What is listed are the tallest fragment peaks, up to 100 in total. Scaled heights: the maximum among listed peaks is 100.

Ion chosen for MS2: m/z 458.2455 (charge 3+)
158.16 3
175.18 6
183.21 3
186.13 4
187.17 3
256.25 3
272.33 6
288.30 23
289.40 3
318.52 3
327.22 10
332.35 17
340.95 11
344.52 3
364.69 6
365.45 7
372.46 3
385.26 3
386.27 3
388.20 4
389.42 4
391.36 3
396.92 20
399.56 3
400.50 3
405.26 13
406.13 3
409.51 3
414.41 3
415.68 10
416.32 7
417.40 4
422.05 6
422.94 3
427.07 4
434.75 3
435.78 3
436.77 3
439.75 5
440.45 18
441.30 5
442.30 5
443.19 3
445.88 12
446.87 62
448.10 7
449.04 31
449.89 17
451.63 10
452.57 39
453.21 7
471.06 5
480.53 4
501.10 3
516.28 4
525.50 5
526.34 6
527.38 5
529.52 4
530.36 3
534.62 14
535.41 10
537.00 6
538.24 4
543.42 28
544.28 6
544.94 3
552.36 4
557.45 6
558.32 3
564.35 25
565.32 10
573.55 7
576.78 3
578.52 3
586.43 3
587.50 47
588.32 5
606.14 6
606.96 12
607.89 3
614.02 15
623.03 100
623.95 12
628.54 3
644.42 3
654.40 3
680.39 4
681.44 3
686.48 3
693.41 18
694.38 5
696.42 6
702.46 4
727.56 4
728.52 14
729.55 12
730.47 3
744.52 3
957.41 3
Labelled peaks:
y1: 175.18
y2: 288.30
b6²⁺: 340.95
b7²⁺: 405.26
b4: 414.41
y6²⁺ or y10³⁺: 415.68
parent-H2O³⁺: 452.57
b5 or b9²⁺: 543.42
y4: 564.35
y4 iso1: 565.32
y9²⁺: 587.50
y10-H2O²⁺: 614.02
y10²⁺: 623.03
b6: 680.39
y5: 693.41
y5 iso1: 694.38
Candidate: KATLEHEFELR
Certainty: very strong
Close rivals: none
Calculated mass: 1371.7147 Da | Precursor mass error: +0.0 ppm | Backbone bonds with an ion: 7 of 10 | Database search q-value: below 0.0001 | Measured neutral mass: 1371.715 Da

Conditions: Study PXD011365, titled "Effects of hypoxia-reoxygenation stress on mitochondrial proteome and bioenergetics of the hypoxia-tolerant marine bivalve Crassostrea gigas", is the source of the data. The sample was obtained from Magallana gigas. Sample conditions: material: gill mitochondria; extract: phosphoprotein-enriched mitochondrial proteins. The digestion used trypsin. Expect fragment mass errors of up to 0.5 m/z.